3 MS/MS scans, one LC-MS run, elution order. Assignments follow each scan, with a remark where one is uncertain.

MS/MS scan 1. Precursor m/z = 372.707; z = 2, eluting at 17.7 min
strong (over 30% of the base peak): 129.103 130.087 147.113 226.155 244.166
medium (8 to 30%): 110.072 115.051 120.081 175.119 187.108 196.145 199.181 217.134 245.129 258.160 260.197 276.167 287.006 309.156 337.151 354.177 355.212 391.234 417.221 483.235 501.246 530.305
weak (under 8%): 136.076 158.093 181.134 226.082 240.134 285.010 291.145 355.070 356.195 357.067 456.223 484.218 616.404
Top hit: unidentified
Neutral mass: 743.399 Da

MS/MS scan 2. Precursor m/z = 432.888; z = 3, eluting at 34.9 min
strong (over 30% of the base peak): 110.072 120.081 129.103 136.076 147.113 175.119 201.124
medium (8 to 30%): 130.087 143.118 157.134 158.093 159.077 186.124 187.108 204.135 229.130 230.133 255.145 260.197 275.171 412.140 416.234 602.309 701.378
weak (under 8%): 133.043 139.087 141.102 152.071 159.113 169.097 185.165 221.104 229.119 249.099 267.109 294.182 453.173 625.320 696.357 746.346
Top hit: unknown
Neutral mass: 1295.642 Da

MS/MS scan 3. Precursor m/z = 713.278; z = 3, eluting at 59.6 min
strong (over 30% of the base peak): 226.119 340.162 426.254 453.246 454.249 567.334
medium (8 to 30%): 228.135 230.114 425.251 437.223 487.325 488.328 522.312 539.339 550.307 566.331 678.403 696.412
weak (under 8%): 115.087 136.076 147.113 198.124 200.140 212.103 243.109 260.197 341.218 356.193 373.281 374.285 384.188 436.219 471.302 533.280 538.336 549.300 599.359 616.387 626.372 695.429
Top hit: not identified
Neutral mass: 2136.812 Da

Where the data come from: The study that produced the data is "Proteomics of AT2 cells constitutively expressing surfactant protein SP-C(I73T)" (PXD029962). Sample: Mus musculus. Conditions of this sample: strain: C57BL/6J; material: isolated lung alveolar type 2 cells; genotype: Sftpc I73T knock-in with Emc3 deletion in AT2 cells (I73T/CreERT;Emc3 flox/flox). Proteins were cut into peptides with trypsin. These are HCD spectra acquired on Q Exactive HF.